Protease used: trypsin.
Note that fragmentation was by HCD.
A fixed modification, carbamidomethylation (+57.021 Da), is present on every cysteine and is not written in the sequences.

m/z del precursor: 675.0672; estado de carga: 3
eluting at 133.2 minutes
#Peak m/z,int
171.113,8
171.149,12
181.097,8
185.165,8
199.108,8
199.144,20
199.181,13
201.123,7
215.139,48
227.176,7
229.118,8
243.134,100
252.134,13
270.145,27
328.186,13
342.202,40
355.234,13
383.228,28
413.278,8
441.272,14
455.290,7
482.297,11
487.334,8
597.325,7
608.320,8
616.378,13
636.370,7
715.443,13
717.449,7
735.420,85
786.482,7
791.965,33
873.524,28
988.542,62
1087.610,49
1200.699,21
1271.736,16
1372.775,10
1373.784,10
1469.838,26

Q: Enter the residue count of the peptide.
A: 19 amino acid residues.

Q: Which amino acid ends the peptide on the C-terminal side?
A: Lysine (K)

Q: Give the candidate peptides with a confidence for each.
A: IEVVLPTALVDSAVEAIRK (confident)

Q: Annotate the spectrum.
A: 487.334: y_4, 616.378: y_5, 715.443: y_6, 786.482: y_7, 873.524: y_8, 988.542: y_9, 1087.610: y_10, 1200.699: y_11, 1271.736: y_12, 636.370: y_12^2, 1372.775: y_13, 1469.838: y_14, 735.420: y_14^2, 791.965: y_15^2, 243.134: b_2, 342.202: b_3, 441.272: b_4, 215.139: a_2, 413.278: a_4, 171.113: int(AV), 171.149: int(VV-CO), 181.097: int(PT-H2O), 199.108: int(PT), 199.144: int(VV), 201.123: int(EV-CO), 229.118: int(EV), 252.134: int(PTA-H2O), 270.145: int(PTA), 328.186: int(EVV), 383.228: int(LPTA), 482.297: int(PTALV), 597.325: int(PTALVD), 1373.784: y_13 isotope

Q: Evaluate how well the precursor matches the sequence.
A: The mass error is +3.6 ppm, as the calculated m/z is 675.0648.

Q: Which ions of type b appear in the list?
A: b2, b3 and b4.